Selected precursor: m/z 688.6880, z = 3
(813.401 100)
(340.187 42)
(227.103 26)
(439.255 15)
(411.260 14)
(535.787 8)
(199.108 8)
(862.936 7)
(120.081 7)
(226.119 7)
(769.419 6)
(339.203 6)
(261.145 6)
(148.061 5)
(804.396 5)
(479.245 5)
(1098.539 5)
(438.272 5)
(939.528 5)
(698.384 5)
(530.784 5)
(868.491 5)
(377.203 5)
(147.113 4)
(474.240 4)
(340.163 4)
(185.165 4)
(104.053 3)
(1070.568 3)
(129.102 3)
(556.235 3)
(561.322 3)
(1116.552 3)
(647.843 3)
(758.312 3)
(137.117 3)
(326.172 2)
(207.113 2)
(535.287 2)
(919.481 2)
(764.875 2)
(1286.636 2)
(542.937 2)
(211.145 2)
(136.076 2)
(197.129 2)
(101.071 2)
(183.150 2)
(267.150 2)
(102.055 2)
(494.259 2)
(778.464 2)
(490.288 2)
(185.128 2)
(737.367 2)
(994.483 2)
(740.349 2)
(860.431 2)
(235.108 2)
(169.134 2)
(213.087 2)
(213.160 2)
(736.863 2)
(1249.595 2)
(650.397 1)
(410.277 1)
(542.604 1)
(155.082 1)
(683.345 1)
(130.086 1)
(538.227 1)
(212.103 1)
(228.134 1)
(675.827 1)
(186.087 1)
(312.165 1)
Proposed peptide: PQ[Deamidated]LVPGGGASEMAVAHALTEK 99%
Theoretical neutral mass: 2063.0357 Da | Precursor mass error: +3.1 ppm | Bonds covered: 14 of 20 | Taxon: Homo sapiens | Precursor neutral mass: 2063.042 Da | Stretches of unproven order: P1-Q2, G6-A9, S10-E11, T19-E20
Fragment ions: imm E at 102.055 | imm M at 104.053 | y1-H2O at 129.102 | y1-NH3 at 130.086 | y1 at 147.113 | int. PG at 155.082 | int. VP-CO at 169.134 | int. AL at 185.128 | int. LV-CO at 185.165 | int. GGA at 186.087 | int. VP at 197.129 | a2 at 199.108 | int. PGG at 212.103 | int. LV at 213.160 | b2 at 227.103 | int. PGGGA at 340.163 | b3 at 340.187 | y3 at 377.203 | a4 at 411.260 | b4 at 439.255 | y4 at 490.288 | y10^2 at 535.787 | y5 at 561.322 | y6 at 698.384 | y16^2 at 764.875 | y7 at 769.419 | y17-H2O^2 at 804.396 | y17^2 at 813.401 | y18^2 at 862.936 | y8 at 868.491 | y19^2 at 919.481 | y9 at 939.528 | b11 at 994.483 | y10 at 1070.568 | y12 at 1286.636

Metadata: Source species: Homo sapiens. Sample details: material: cells; strain: 143B.TK- and its rho0 derivative (mixed); method: SILAC labelling, Q Exactive; silac mix: rho0 cells versus parental 143B.TK- cells. The experiment used HCD for fragmentation.